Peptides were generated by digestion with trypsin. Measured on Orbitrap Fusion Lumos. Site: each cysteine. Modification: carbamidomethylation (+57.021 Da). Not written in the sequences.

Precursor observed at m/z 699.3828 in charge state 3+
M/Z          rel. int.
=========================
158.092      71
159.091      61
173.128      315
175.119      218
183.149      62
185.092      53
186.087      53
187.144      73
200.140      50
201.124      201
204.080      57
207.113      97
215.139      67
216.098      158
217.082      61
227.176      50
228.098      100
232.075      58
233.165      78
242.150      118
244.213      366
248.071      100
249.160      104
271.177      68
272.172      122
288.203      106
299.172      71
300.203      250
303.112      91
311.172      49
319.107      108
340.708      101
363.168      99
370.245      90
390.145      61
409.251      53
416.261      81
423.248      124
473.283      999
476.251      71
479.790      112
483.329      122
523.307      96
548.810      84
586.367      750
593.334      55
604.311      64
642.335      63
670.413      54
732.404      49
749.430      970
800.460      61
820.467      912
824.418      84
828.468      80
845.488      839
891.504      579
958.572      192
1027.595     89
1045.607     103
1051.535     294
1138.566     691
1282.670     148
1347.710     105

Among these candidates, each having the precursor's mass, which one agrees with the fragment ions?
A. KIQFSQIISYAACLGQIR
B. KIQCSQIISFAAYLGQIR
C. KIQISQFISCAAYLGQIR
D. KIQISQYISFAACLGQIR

Answer: C (KIQISQFISCAAYLGQIR).

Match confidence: 99%
Ion assignments: 473.283 is y4, 749.430 is y6, 820.467 is y7, 845.488 is b7, 586.367 is y5, 1138.566 is y10, 891.504 is y8, 173.128 is internal IS-CO, 1051.535 is y9, 175.119 is y1, 201.124 is internal IS, 958.572 is b8, 216.098 is internal SQ, 423.248 is b7^2+, 483.329 is b4, 242.150 is internal IQ, 479.790 is b8^2+, 319.107 is internal SCA, 288.203 is y2, 1347.710 is b12, 1045.607 is b9, 340.708 is b6-H2O^2+, 248.071 is internal SC, 363.168 is internal SQF, 523.307 is b9^2+, 303.112 is internal CAA, 370.245 is b3, 1027.595 is b9-H2O, 416.261 is y3, 828.468 is b7-NH3, 233.165 is b4-H2O^2+, 299.172 is internal LGQ, 158.092 is y1-NH3, 476.251 is internal ISQF, 271.177 is y2-NH3, 390.145 is internal SCAA, 232.075 is internal CA, 204.080 is internal CA-CO, 186.087 is internal GQ, 732.404 is y6-NH3